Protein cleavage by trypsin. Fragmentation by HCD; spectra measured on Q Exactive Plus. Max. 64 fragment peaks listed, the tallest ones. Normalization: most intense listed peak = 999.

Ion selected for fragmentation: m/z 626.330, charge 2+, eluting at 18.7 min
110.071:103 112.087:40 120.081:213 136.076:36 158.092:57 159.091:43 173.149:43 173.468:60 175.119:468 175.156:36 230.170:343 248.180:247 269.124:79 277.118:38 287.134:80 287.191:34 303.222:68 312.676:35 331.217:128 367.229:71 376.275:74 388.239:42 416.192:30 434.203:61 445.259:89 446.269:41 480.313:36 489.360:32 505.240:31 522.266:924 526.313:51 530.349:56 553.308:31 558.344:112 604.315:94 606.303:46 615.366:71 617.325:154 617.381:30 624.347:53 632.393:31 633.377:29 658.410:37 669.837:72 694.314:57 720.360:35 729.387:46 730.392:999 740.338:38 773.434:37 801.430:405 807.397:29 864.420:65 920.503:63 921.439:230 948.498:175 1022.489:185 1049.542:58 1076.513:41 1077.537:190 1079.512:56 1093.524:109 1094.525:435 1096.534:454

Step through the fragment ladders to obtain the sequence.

The neutral mass calculated from the precursor m/z 626.330 and charge 2+ is 1250.645 Da.

Starting from water plus a proton (19.018), the y series reads from the C-terminus:
y1 175.119: +156.101 = R
y? 522.266: +347.147 = an unassigned stretch
y? 694.314: +172.048 = possibly D + G
y? 807.397: +113.083 = L/I
y? 864.420: +57.023 = G
y? 921.439: +57.019 = G
Spacing between the final y ion and MH+: 330.21 = T with the terminal +229.16

Beginning at a proton (1.007), read the b ions from the N-terminus:
b1 331.217: +330.210 = T with the terminal +229.16
b2 388.239: +57.022 = G
b3 445.259: +57.020 = G
b4 558.344: +113.085 = L/I
b5 615.366: +57.022 = G
b6 730.392: +115.026 = D
b7 801.430: +71.038 = A
b8 948.498: +147.068 = F
b9 1077.537: +129.039 = a mass that would fit E
From the last b ion to the whole peptide (MH+ - H2O): 156.11 = R

Partial sequence: [+229.1629]-TGGLGDAF<129.039>R. L stands for leucine or isoleucine, which have the same mass.

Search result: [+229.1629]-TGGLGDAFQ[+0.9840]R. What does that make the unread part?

- Q[+0.9840]: calculated 129.043, observed 129.039
Calculated mass 1250.646 Da; observed 1250.645 Da.

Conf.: 0.99
Annotation: {"112.087": "imm. R-NH3", "120.081": "imm. F", "158.092": "y(1)-NH3+", "175.119": "y(1)+", "230.170": "intact tag", "277.118": "internal-FQ[+0.9840]", "287.134": "y(2)-NH3+", "303.222": "a(1)+", "331.217": "b(1)+", "388.239": "b(2)+", "434.203": "y(3)-NH3+", "445.259": "b(3)+", "505.240": "y(4)-NH3+", "522.266": "y(4)+", "530.349": "a(4)+", "558.344": "b(4)+", "615.366": "b(5)+", "617.325": "parent-H2O++", "694.314": "y(6)+", "730.392": "b(6)+", "773.434": "a(7)+", "801.430": "b(7)+", "807.397": "y(7)+", "864.420": "y(8)+", "920.503": "a(8)+", "921.439": "y(9)+", "948.498": "b(8)+", "1049.542": "a(9)+", "1077.537": "b(9)+"}